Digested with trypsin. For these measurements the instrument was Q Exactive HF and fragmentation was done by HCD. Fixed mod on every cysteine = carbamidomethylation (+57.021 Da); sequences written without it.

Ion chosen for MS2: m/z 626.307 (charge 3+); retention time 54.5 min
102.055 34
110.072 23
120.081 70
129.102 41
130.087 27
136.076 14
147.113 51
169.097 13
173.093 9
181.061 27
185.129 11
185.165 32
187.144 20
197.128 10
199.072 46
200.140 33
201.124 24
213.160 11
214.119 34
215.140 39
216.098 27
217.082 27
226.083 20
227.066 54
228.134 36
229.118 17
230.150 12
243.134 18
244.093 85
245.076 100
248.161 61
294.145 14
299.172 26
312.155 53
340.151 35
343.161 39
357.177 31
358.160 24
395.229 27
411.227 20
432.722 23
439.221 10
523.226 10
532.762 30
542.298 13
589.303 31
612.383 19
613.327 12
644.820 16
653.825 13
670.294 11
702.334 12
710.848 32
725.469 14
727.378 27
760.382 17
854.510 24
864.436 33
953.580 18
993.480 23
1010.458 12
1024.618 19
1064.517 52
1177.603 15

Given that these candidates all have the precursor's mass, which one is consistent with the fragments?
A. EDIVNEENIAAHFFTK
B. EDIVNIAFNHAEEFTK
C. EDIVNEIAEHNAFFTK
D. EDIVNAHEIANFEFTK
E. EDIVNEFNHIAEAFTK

C.

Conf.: 0.99
Ion assignments:
  147.113 y1
  248.161 y2
  395.229 y3
  542.298 y4
  727.378 y6
  864.436 y7
  432.722 y7²⁺
  993.480 y8
  1064.517 y9
  532.762 y9²⁺
  1177.603 y10
  589.303 y10²⁺
  653.825 y11²⁺
  710.848 y12²⁺
  760.382 y13²⁺
  245.076 b2
  358.160 b3
  129.102 y1-H2O
  130.087 y1-NH3
  230.150 y2-H2O
  644.820 y11-H2O²⁺
  702.334 y12-NH3²⁺
  227.066 b2-H2O
  340.151 b3-H2O
  439.221 b4-H2O
  102.055 a1
  217.082 a2
  185.129 internal IA
  185.165 internal IV-CO
  201.124 internal DI-CO
  213.160 internal IV
  214.119 internal VN
  215.140 internal EI-CO
  216.098 internal NE-CO
  226.083 internal NE-H2O
  229.118 internal DI
  243.134 internal EI
  244.093 internal NE
  343.161 internal VNE
  357.177 internal NEI
  110.072 imm(H)
  120.081 imm(F)